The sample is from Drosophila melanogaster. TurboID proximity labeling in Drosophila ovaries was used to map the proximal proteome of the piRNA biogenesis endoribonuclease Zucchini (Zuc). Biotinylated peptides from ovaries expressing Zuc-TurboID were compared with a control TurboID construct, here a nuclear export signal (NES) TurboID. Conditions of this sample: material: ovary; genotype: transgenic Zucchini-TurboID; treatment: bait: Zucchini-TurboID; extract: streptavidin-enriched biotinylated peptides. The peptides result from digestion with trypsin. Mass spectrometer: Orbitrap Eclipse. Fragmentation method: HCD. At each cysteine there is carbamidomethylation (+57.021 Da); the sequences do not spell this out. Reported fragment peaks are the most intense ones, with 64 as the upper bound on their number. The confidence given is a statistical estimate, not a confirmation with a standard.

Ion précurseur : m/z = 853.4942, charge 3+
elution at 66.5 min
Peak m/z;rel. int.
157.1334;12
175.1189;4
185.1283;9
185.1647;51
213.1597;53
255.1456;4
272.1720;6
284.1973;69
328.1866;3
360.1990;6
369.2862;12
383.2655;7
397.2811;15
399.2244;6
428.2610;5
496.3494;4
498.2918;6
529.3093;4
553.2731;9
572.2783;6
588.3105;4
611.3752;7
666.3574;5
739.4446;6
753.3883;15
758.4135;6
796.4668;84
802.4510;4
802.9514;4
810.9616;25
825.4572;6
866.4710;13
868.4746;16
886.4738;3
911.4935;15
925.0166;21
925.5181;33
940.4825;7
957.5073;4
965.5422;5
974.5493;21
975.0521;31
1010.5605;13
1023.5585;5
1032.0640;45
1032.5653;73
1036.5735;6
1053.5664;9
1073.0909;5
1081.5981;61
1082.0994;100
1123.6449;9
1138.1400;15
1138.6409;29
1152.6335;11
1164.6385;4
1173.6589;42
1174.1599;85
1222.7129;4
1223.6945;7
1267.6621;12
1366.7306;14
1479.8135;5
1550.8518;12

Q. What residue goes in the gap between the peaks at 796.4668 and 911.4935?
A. The peaks are 115.0267 apart, matching aspartate (D) with residue mass 115.0269.

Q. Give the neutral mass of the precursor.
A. (m/z − 1.00728) × 3 = 2557.461 Da.

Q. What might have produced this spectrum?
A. LVAIVDVIDQNRVLVDGPLTGVPR (very high, 99%)

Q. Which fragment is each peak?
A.
y20++ 13C	1082.0994
y22++ 13C	1174.1599
y8	796.4668
y19++ 13C	1032.5653
b3	284.1973
y20++	1081.5981
b2	213.1597
a2	185.1647
y19++	1032.0640
y22++	1173.6589
y17++ 13C	925.5181
y18++ 13C	975.0521
y21++ 13C	1138.6409
y15++	810.9616
y18++	974.5493
y17++	925.0166
y16++	868.4746
y9	911.4935
y21++	1138.1400
b4	397.2811
y10	1010.5605
a4	369.2862
int AI-CO	157.1334
y11	1123.6449
int AI	185.1283
b6	611.3752
int VAIV	383.2655
y7	739.4446
y2	272.1720
int AIVD	399.2244
y18-H2O++	965.5422
y19-NH3++	1023.5585
y20-NH3++	1073.0909
y4	428.2610
y12	1222.7129
y15-NH3++ 13C	802.9514
y5	529.3093
b5	496.3494
y2-NH3	255.1456
y15-NH3++	802.4510
y1	175.1189
int IVD	328.1866